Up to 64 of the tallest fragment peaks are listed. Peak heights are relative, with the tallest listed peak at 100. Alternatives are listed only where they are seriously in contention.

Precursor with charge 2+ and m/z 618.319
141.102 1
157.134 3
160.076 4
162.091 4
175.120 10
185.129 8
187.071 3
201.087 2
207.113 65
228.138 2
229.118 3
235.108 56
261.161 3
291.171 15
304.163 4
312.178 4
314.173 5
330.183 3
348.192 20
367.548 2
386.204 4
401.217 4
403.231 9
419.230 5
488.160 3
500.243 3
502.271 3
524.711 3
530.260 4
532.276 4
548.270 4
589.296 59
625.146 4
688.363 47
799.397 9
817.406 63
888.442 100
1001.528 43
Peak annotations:
| m/z | ion |
|---|---|
| 175.120 | y1 +R |
| 304.163 | y2 +E |
| 403.231 | y3 +V |
| 532.276 | y4 +E |
| 589.296 | y5 +G |
| 688.363 | y6 +V |
| 817.406 | y7 +E |
| 888.442 | y8 +A |
| 1001.528 | y9 +L |
| 235.108 | b2 +SF |
| 348.192 | b3 +L |
| 419.230 | b4 +A |
| 548.270 | b5 +E |
| 386.204 | y3-NH3 |
| 799.397 | y7-H2O |
| 330.183 | b3-H2O |
| 401.217 | b4-H2O |
| 530.260 | b5-H2O |
| 207.113 | a2 |
| 157.134 | int(LA-CO) |
| 185.129 | int(LA) |
| 187.071 | int(GE) |
| 201.087 | int(AE) |
| 229.118 | int(EV) |
| 261.161 | int(FL) |
| 314.173 | int(LAE) |
Proposed sequence: SFLAEVGEVER (prob. 99%)
Molecular formula: C54H86N14O19
Calculated monoisotopic mass: 1234.6194 Da
Intensity explained: 92%
Backbone bonds with an ion: 9 of 10
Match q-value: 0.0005
From protein: Chaperone DnaJ-domain superfamily protein (At5g22080, Q9C580)
Location: 14-24
Residues whose order the peaks leave open: S1-F2

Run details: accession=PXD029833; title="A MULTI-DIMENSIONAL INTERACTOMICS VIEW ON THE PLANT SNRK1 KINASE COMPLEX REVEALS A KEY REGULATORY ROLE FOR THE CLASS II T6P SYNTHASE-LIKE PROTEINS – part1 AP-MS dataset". Species: Arabidopsis thaliana. Proteins were subjected to digestion with trypsin.